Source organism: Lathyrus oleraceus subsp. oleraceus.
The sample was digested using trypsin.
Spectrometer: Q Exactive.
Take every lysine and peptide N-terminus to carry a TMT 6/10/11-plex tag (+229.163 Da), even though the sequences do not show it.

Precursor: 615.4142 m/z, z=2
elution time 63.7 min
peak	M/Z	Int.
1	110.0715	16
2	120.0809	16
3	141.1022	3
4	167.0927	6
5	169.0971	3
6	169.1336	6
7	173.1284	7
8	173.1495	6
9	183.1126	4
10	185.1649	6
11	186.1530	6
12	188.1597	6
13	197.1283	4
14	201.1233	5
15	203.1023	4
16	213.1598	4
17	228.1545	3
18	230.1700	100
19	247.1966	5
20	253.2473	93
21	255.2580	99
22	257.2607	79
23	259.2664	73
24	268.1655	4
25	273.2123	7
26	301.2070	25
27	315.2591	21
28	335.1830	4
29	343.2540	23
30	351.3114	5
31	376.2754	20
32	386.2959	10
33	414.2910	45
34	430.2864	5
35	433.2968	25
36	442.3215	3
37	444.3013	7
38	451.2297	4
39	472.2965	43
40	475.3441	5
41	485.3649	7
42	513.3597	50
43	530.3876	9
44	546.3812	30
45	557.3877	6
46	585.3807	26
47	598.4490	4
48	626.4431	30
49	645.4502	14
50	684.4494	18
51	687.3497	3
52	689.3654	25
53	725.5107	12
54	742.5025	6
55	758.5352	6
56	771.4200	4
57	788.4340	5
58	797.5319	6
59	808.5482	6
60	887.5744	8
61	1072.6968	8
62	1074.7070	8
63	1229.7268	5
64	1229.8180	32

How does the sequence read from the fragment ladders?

The precursor at m/z 615.4142, charge 2+, has a neutral mass of 1228.814 Da.

With water plus a proton (19.018) as the starting point, the y ladder from the C-terminus reads:
y1 376.2754: +357.2576 = K(+229.16)
y2 433.2968: +57.0214 = G
y3 546.3812: +113.0844 = L/I
y4 645.4502: +99.0690 = V
y5 758.5352: +113.0850 = L/I
y6 887.5744: +129.0392 = E
MH+ - last y ion: 342.25 = L/I with the terminal +229.16

b series, read from the N-terminus, starting from a proton (1.007):
b1 343.2540: +342.2467 = L/I with the terminal +229.16
b2 472.2965: +129.0425 = E
b3 585.3807: +113.0842 = L/I
b4 684.4494: +99.0687 = V
b5 797.5319: +113.0825 = L/I
Last b -> MH+ - H2O (whole peptide): 414.28 = a gap, perhaps G + K(+229.16)

The matched peptide reads IEIVLGK and has a calculated mass of 1228.816 Da. The steps do not tell L from I, so the letters chosen there are not shown by the ladders.

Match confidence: confident
Explained peaks: 230.1700 [whole tag], 315.2591 [a1], 343.2540 [b1], 376.2754 [y1], 433.2968 [y2], 444.3013 [a2], 472.2965 [b2], 546.3812 [y3], 557.3877 [a3], 585.3807 [b3], 645.4502 [y4], 684.4494 [b4], 758.5352 [y5], 797.5319 [b5], 887.5744 [y6], 1229.8180 [precursor]